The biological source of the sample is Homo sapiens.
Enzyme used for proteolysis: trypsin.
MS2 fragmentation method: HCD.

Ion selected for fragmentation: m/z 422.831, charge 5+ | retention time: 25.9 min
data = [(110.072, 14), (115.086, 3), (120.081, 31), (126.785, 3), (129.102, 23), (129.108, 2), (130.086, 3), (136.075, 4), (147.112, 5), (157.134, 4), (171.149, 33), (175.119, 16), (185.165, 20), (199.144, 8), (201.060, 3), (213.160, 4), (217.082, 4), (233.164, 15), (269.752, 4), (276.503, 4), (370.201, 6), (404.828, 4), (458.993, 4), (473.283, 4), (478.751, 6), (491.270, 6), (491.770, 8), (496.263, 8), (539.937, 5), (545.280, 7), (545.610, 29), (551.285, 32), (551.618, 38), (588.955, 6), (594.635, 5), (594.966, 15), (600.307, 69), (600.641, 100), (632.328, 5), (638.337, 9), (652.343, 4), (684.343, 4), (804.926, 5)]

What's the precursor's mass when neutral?
With 1.00728 as the proton mass, (m/z − 1.00728) × 5 = 2109.119 Da.

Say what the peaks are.
m/z 600.641: y14+++ 13C
m/z 600.307: y14+++
m/z 551.618: y13+++ 13C
m/z 171.149: a2+
m/z 551.285: y13+++
m/z 120.081: Imm-F
m/z 185.165: int. VI-CO
m/z 175.119: y1+
m/z 110.072: Imm-H
m/z 496.263: y4+
m/z 199.144: b2+
m/z 491.770: y8++ 13C
m/z 491.270: y8++
m/z 370.201: y6++
m/z 684.343: y11++
m/z 213.160: int. VI

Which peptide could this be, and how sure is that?
VVIFQREQENKSRPHSR (confidence 99%)